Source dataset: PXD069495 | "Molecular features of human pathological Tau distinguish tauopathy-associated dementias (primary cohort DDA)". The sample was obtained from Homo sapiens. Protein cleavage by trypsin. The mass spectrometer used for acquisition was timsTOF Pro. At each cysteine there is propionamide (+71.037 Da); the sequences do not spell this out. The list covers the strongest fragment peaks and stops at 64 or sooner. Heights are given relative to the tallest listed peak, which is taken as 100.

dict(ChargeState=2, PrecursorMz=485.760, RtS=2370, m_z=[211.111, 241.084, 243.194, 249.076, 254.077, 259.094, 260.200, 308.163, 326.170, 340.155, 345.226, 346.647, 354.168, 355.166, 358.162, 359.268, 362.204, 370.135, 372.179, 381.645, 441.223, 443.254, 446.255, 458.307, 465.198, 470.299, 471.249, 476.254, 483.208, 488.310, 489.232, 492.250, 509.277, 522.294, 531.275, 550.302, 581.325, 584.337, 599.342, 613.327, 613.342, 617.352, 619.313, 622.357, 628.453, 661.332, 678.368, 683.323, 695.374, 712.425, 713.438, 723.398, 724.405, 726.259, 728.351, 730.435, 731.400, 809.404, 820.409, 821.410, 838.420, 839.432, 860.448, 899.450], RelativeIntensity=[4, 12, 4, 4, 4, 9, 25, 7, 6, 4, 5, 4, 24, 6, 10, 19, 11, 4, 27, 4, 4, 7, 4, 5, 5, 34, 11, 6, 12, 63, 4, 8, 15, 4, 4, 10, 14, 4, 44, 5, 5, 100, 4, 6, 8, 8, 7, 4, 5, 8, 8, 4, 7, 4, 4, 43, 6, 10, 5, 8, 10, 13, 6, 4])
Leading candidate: (-18.01)-EELEEVIK 70%
Observed mass: 969.505 Da
Interpreted peaks: y5 (617.352); y4 (488.310); y5-H2O (599.342); y6 (730.435); y4-H2O (470.299); internal-ELE (372.179); y2 (260.200); b3 (354.168); y3 (359.268); b2 (241.084); b4 (483.208); internal-LEEV (471.249); internal-EEV (358.162); internal-EE (259.094); y6-H2O (712.425); a3 (326.170); b4-H2O (465.198); internal-EEV-H2O (340.155)